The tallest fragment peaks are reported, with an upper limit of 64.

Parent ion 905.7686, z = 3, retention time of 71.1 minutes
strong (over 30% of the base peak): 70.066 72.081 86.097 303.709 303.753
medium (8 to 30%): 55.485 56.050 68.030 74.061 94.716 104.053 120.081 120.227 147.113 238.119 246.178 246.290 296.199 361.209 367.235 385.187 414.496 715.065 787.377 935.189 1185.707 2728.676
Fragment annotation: 147.113 = y_1 +K, 74.061 = y_1^2+, 246.178 = y_2 +V, 361.209 = y_3 +D, 787.377 = y_7, 385.187 = y_7-H2O^2+, 296.199 = internal PVV, 367.235 = internal PVVA, 70.066 = imm P, 72.081 = imm V, 86.097 = imm L/I, 104.053 = imm M
Interpretation: EANM[Oxidation]LNIPVVAMIDTNADPDDVDVK
Confidence: 0.40
Not ruled out: EANMLNIPVVAM[Oxidation]IDTNADPDDVDVK [0.20]
The fragments leave the site open.
Neutral mass: 2714.284 Da

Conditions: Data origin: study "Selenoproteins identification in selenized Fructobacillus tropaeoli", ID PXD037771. The biological material was derived from Fructobacillus tropaeoli. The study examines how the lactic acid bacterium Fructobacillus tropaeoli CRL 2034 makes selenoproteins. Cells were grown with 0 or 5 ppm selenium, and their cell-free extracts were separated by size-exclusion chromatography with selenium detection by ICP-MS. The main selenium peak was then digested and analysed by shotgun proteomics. Experimental condition: strain: CRL 2034; material: cell-free extract; medium: MRSf; time: 24 h growth; extract: size-exclusion chromatography selenium peak fraction, trypsin digest. Digestion was done with trypsin. The instrument in this experiment was Q Exactive HF; ions were fragmented by HCD.